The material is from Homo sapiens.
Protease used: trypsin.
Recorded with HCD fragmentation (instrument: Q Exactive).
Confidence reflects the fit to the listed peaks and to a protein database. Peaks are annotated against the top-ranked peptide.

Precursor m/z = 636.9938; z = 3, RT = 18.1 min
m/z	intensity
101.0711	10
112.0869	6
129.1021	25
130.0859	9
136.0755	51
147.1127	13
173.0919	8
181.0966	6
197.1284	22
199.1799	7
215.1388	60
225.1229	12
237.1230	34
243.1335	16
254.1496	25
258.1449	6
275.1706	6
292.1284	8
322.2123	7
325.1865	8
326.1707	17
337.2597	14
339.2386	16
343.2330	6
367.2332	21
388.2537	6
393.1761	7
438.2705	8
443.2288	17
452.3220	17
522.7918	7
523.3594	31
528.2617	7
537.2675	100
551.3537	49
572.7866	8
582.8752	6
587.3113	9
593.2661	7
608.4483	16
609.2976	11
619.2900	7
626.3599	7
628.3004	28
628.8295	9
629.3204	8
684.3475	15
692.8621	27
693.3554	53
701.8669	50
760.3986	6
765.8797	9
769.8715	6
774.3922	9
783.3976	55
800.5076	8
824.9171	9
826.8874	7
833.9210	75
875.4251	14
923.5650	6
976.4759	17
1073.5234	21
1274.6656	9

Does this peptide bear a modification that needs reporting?
Yes. On the peptide: deamidation on N12.

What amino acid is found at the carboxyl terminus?
Arginine, written R.

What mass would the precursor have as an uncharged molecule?
The neutral mass is 1907.960 Da, from (m/z − 1.00728) × 3.

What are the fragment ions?
800.5076 [y6], 522.7918 [y8(2+)], 587.3113 [y9(2+)], 1274.6656 [y10], 701.8669 [y11(2+)], 783.3976 [y12(2+)], 833.9210 [y13(2+)], 243.1335 [b2], 628.8295 [y10-H2O(2+)], 629.3204 [y10-NH3(2+)], 692.8621 [y11-H2O(2+)], 693.3554 [y11-NH3(2+)], 774.3922 [y12-H2O(2+)], 824.9171 [y13-H2O(2+)], 225.1229 [b2-H2O], 326.1707 [b3-H2O], 215.1388 [a2], 292.1284 [internal YQ], 393.1761 [internal TYQ], 101.0711 [imm. Q], 112.0869 [imm. R-NH3], 136.0755 [imm. Y]

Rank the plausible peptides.
ELTYQTEEDRKN(deam)ILR
Confidence: high

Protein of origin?
Myosin-2 (MYH2, Q9UKX2), residues 1855 to 1869; it is shared, with other genes numbering 3.